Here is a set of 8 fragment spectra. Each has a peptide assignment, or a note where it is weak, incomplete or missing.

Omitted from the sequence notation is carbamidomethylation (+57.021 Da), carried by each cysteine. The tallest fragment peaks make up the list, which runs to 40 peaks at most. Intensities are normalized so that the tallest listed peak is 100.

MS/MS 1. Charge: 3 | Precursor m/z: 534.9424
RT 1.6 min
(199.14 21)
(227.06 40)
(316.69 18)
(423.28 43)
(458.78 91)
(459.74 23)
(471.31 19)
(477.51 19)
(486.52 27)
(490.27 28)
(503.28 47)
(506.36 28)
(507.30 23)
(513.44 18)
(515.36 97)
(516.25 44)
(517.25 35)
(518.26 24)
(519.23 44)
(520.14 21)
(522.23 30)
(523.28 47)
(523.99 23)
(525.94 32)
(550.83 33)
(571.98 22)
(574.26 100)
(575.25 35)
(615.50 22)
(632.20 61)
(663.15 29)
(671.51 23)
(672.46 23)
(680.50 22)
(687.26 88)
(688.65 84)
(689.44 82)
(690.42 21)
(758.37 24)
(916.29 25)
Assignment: no peptide assigned

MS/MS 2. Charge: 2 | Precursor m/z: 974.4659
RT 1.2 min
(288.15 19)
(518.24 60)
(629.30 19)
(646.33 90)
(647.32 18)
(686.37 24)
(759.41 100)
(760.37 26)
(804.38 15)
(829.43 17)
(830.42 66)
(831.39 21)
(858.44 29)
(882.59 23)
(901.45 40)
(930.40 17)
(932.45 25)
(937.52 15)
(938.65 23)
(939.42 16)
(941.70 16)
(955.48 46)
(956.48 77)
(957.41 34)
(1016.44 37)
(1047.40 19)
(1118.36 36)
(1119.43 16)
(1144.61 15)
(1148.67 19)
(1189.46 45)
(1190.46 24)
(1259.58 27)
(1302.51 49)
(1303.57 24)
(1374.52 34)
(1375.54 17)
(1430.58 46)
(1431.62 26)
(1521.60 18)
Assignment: ALLEFDDQDAALQN[+0.9840]DIR - 80%; or ALLEFDDQDAALQ[+0.9840]NDIR - 15%
Same sequence; the site is what is uncertain.
What each peak is under the best match:
m/z 288.15: y2
m/z 518.24: y4
m/z 629.30: y5-NH3
m/z 646.33: y5
m/z 647.32: y5 13C
m/z 759.41: y6
m/z 760.37: y6 13C
m/z 804.38: b7
m/z 830.42: y7
m/z 831.39: y7 13C
m/z 882.59: y15++
m/z 901.45: y8
m/z 932.45: b8
m/z 1016.44: y9
m/z 1047.40: b9
m/z 1118.36: b10
m/z 1119.43: b10 13C
m/z 1144.61: y10
m/z 1189.46: b11
m/z 1190.46: b11 13C
m/z 1259.58: y11
m/z 1302.51: b12
m/z 1303.57: b12 13C
m/z 1374.52: y12
m/z 1375.54: y12 13C
m/z 1430.58: b13
m/z 1431.62: b13 13C
m/z 1521.60: y13

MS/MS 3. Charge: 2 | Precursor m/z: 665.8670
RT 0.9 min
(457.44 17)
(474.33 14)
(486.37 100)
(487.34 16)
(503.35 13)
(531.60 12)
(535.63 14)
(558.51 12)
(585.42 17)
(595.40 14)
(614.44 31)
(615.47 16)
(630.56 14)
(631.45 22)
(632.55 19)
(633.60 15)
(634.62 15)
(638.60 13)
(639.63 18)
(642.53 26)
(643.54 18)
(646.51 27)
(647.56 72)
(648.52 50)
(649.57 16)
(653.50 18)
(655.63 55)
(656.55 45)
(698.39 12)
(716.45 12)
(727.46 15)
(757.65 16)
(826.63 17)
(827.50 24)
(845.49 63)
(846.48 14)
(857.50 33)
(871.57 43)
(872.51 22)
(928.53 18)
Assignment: LFAAAGQSVPE[+14.0157]VK - 85%; or something unlisted - 15%
Calculated mass: 1329.7293 Da; Error: -7.4 ppm; Matched intensity: 31%
What each peak is:
m/z 474.33: b5
m/z 486.37: y4
m/z 487.34: y4 13C
m/z 503.35: a6
m/z 585.42: y5
m/z 827.50: b9-H2O
m/z 845.49: b9
m/z 846.48: b9 13C
m/z 857.50: y8
m/z 928.53: y9

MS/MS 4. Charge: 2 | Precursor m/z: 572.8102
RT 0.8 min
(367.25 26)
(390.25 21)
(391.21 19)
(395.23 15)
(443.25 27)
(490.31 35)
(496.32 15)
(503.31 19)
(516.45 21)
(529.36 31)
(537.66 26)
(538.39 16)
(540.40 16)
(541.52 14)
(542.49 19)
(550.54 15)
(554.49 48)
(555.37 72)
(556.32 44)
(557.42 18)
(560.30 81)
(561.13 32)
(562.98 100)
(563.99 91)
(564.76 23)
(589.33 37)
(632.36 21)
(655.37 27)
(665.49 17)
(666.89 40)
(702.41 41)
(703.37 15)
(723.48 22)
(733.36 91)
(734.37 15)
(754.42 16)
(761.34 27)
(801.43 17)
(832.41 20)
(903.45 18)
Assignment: [+42.0106]-ATEVLVVDTR - 70%; or something unlisted - 30%
What each peak is:
m/z 391.21: y3
m/z 443.25: b4
m/z 490.31: y4
m/z 516.45: y9++
m/z 538.39: b5-H2O
m/z 589.33: y5
m/z 655.37: b6
m/z 702.41: y6
m/z 703.37: y6 13C
m/z 754.42: b7
m/z 801.43: y7

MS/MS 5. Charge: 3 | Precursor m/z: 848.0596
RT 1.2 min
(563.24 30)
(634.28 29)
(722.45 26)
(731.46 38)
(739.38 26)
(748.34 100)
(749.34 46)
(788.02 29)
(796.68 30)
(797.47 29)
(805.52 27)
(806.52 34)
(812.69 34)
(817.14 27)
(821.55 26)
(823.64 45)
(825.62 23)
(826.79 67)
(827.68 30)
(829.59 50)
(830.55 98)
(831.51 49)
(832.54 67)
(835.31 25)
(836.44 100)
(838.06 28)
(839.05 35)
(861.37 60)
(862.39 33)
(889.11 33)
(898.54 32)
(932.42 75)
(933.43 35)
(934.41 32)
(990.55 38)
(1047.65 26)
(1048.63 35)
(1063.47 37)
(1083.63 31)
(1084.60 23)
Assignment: VHYDTTLN[+0.9840]GGFATTMALNADATEK - 65%; or something unlisted - 35%
What each peak is:
m/z 563.24: y5
m/z 634.28: y6
m/z 748.34: y7
m/z 749.34: y7 13C
m/z 861.37: y8
m/z 862.39: y8 13C
m/z 932.42: y9
m/z 933.43: y9 13C
m/z 990.55: b19++
m/z 1063.47: y10
m/z 1083.63: b21++

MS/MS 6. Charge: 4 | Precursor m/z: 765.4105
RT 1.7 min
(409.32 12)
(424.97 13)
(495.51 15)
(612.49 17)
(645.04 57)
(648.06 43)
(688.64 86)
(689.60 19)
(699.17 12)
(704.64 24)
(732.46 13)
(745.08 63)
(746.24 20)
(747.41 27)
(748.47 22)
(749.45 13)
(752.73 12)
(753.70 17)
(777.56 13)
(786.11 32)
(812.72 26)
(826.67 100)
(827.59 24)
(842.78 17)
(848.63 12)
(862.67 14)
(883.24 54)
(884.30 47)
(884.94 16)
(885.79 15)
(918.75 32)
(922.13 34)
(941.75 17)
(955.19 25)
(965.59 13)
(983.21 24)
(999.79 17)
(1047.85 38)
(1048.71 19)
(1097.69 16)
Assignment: [+26.0157]-VAVIGGGNTAVEEALYLSNIASEVHLIHR - 30%; or something unlisted - 70%
What each peak is:
m/z 409.32: b4
m/z 645.04: y11++
m/z 648.06: b14++
m/z 688.64: y12++
m/z 704.64: b15++
m/z 745.08: y13++
m/z 786.11: b16++
m/z 826.67: y14++
m/z 842.78: b17++
m/z 883.24: y15++
m/z 918.75: y16++
m/z 922.13: y26+++
m/z 955.19: y27+++
m/z 965.59: b11
m/z 983.21: y17++
m/z 999.79: b20++
m/z 1047.85: y18++

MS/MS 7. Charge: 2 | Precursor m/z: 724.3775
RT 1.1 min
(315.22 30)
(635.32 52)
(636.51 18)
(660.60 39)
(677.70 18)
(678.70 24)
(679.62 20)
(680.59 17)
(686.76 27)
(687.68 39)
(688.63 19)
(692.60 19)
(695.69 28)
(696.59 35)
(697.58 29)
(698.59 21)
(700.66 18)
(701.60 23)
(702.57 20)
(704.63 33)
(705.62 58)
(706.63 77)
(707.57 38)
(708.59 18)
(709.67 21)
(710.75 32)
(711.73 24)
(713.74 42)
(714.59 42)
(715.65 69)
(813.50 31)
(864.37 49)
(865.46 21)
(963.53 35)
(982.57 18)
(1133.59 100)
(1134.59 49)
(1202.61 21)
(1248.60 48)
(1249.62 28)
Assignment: KAN[+0.9840]GLVNDIFEAR - 98%
Calculated mass: 1446.7467 Da; Error: -4.3 ppm; Matched intensity: 44%
What each peak is:
m/z 315.22: b3
m/z 635.32: y5
m/z 636.51: y5 13C
m/z 660.60: y12++
m/z 715.65: precursor-H2O++
m/z 813.50: b8
m/z 864.37: y7
m/z 865.46: y7 13C
m/z 963.53: y8
m/z 1133.59: y10
m/z 1134.59: y10 13C
m/z 1202.61: b11
m/z 1248.60: y11
m/z 1249.62: y11 13C

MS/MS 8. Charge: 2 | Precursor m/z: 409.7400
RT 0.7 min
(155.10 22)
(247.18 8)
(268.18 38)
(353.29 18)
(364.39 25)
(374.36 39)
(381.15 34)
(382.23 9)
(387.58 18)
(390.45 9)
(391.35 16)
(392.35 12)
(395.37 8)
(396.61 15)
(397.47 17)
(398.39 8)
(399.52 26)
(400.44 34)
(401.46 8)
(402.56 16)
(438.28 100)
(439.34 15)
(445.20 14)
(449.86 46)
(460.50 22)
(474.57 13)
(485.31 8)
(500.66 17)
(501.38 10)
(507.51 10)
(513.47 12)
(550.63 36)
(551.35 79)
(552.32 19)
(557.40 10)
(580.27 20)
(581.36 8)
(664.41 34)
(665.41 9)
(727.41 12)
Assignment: [+26.0157]-AGLIGFSK - 75%; or something unlisted - 25%
What each peak is:
m/z 155.10: b2
m/z 268.18: b3
m/z 353.29: a4
m/z 381.15: y3
m/z 382.23: y3 13C
m/z 400.44: precursor-H2O++
m/z 438.28: y4
m/z 439.34: y4 13C
m/z 551.35: y5
m/z 552.32: y5 13C
m/z 557.40: a6
m/z 664.41: y6
m/z 665.41: y6 13C

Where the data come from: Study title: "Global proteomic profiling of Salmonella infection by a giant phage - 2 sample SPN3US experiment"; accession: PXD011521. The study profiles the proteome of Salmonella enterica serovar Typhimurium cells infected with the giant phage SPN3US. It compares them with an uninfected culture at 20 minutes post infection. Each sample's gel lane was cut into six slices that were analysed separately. Proteolysis was carried out with trypsin. Acquisition instrument: LTQ Orbitrap Velos. Fragment m/z values are accurate only to about 0.5.